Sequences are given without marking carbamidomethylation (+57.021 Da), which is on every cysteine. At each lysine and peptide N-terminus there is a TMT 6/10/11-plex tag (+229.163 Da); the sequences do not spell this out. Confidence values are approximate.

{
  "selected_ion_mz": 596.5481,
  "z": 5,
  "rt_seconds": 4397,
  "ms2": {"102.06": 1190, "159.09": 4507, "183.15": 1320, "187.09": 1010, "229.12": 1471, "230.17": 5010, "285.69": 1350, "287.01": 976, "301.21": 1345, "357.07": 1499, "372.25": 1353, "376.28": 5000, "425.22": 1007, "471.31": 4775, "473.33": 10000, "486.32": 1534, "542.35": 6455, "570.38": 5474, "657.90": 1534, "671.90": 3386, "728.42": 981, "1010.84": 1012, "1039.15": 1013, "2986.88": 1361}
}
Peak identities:
102.06	immonium E
159.09	immonium W
229.12	internal EV
230.17	intact tag
285.69	y3^2+
301.21	b1
372.25	b2
376.28	y1
471.31	b3
473.33	y2
486.32	internal AGK
542.35	b4
570.38	y3
671.90	b9^2+
Hits:
- AAVAWEAGKPLSIEEVEVAPPK | probable
PTMs: only the fixed ones | Chemical formula: C129[13C]12H227N28[15N]3O38 | Theoretical neutral mass: 2977.7097 Da | Error: -1.9 ppm | Share of listed intensity explained: 82% | Backbone bonds with an ion: 8 of 21 | From protein: S-(hydroxymethyl)glutathione dehydrogenase (adh5, Q6NXA6) | Residues: 12-33 | Order taken from the database: W5-K9, P10-A19

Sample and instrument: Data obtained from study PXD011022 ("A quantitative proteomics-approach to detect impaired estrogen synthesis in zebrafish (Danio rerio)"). The sample was prepared from Danio rerio. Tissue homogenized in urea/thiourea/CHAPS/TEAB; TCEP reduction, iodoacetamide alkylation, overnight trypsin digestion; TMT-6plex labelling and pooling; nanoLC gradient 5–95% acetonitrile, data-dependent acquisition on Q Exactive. Cleavage enzyme: trypsin. Recorded on Q Exactive.